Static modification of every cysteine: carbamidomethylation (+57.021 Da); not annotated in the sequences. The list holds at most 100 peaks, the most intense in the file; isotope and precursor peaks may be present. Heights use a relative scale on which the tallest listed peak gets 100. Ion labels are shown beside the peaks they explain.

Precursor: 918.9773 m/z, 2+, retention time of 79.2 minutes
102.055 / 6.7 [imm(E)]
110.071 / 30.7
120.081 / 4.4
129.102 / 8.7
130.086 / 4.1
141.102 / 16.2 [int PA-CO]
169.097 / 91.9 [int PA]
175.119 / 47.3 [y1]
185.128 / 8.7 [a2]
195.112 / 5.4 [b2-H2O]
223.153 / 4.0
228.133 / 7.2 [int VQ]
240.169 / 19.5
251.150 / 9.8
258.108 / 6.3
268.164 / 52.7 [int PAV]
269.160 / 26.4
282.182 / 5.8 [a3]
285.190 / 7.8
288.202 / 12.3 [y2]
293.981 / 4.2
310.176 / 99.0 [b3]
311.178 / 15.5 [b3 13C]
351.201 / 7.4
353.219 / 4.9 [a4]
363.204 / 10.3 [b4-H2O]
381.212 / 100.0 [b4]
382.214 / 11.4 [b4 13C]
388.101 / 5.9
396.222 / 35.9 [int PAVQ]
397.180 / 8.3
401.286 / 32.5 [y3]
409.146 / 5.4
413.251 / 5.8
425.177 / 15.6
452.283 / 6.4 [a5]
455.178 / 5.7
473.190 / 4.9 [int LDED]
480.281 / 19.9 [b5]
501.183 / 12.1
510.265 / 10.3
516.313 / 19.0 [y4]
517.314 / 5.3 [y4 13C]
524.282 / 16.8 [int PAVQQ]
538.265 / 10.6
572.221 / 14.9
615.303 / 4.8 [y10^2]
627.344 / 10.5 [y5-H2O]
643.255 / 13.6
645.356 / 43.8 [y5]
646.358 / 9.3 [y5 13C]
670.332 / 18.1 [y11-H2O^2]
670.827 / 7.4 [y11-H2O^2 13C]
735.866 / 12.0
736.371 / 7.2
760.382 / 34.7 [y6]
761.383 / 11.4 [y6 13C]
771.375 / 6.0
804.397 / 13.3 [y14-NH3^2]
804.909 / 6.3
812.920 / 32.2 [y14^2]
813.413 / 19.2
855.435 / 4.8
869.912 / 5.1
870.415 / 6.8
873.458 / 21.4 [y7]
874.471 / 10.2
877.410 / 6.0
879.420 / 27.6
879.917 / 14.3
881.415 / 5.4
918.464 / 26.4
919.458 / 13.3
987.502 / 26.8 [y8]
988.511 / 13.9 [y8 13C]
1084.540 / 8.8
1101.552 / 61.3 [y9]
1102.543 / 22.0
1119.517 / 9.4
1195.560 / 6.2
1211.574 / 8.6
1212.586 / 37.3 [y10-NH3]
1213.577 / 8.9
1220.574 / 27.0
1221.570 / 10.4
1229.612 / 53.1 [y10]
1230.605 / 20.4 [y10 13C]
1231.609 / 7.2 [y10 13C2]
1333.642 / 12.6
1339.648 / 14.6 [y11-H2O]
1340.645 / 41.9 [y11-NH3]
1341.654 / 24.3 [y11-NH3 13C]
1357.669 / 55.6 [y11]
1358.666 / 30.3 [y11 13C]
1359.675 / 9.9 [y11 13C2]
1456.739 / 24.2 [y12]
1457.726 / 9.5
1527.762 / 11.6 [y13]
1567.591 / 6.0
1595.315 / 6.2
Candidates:
1) [Formyl]-ALPAVQQNNLDEDLIR	good, 85%
Mods: formylation on the N-terminus
Formula: C78H129N23O28
Matched intensity: 70%
Measured neutral mass: 1835.940 Da
Residues the ladder does not order: A1-L2

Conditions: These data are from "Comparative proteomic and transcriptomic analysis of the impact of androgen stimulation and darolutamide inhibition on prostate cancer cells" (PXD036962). Material from Homo sapiens was analysed. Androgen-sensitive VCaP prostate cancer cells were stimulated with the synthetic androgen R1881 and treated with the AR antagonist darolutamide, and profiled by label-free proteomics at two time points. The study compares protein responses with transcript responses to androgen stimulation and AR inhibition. Conditions of this sample: strain: VCaP; material: prostate cancer cell line. Enzyme used for proteolysis: trypsin. Acquisition: HCD on Q Exactive Plus.